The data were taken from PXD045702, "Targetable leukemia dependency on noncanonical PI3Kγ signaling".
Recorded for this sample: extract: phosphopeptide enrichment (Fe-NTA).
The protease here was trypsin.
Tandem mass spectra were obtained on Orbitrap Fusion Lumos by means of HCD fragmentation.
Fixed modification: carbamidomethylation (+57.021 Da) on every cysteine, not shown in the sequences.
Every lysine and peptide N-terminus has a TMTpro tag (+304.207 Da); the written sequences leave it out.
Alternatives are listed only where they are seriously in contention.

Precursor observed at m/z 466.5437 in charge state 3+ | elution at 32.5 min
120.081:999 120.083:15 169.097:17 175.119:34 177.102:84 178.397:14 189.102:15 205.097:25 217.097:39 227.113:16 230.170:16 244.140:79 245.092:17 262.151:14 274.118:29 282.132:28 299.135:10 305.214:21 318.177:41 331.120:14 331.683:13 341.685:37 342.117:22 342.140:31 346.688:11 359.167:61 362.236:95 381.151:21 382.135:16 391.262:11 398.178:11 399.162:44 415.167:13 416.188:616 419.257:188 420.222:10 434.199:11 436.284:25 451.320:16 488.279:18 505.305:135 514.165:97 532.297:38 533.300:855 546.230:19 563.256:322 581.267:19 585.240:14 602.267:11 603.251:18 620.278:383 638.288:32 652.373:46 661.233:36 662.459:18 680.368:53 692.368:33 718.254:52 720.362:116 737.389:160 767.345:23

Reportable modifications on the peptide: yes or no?
Yes, the peptide has phosphorylation on S9.

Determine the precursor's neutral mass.
Subtract 1.00728 from the m/z and multiply the result by 3: 1396.609 Da.

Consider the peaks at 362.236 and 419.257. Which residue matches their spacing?
Spacing 57.021 -> glycine (G), residue mass 57.021.

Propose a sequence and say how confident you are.
GGNFGFGDS[+79.9663]R
Confidence: 0.99
Also possible: none

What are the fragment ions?
| m/z | ion |
|---|---|
| 120.081 | imm. F |
| 175.119 | y1 |
| 177.102 | internal-FG-CO |
| 205.097 | internal-FG |
| 244.140 | y2-H3PO4 |
| 282.132 | y5-H3PO4 2+ |
| 305.214 | intact tag |
| 331.120 | y5 2+ |
| 342.117 | y2 |
| 359.167 | y3-H3PO4 |
| 362.236 | b1 |
| 391.262 | a2 |
| 416.188 | y4-H3PO4 |
| 419.257 | b2 |
| 505.305 | a3 |
| 514.165 | y4 |
| 533.300 | b3 |
| 563.256 | y5-H3PO4 |
| 620.278 | y6-H3PO4 |
| 652.373 | a4 |
| 661.233 | y5 |
| 680.368 | b4 |
| 718.254 | y6 |
| 720.362 | b5-NH3 |
| 737.389 | b5 |
| 767.345 | y7-H3PO4 |

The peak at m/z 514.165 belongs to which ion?
Ion y4 is the peak at m/z 514.165: the last 4 residues (GDSR), charge 1+.

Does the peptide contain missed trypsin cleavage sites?
None.

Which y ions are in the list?
y1, y2, y4, y5 and y6.

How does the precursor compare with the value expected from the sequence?
m/z (calc) = 466.5439; error = -0.3 ppm.